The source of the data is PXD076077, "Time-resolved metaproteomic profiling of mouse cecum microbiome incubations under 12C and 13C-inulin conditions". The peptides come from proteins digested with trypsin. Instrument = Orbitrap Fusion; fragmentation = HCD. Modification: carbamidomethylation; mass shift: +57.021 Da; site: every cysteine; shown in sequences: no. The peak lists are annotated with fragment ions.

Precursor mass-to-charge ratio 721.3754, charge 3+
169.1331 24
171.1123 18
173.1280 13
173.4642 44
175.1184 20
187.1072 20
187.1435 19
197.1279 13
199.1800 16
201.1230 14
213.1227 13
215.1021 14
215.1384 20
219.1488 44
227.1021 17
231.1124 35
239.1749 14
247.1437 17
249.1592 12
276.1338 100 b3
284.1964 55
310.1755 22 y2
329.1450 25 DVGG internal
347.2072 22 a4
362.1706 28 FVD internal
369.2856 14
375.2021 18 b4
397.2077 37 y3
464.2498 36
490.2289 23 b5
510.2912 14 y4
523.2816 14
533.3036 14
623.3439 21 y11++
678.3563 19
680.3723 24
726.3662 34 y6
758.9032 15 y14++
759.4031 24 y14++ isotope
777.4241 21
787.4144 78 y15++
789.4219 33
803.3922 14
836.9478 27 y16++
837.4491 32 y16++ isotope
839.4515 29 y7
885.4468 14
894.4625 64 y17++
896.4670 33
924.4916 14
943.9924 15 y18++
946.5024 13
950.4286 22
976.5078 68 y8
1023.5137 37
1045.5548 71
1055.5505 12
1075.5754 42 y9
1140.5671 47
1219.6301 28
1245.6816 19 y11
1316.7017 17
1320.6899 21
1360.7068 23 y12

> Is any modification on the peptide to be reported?
Modifications to report: none.

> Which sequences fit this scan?
GAFVDVGGVDGLVHISEISYK
Match confidence: very high, 99%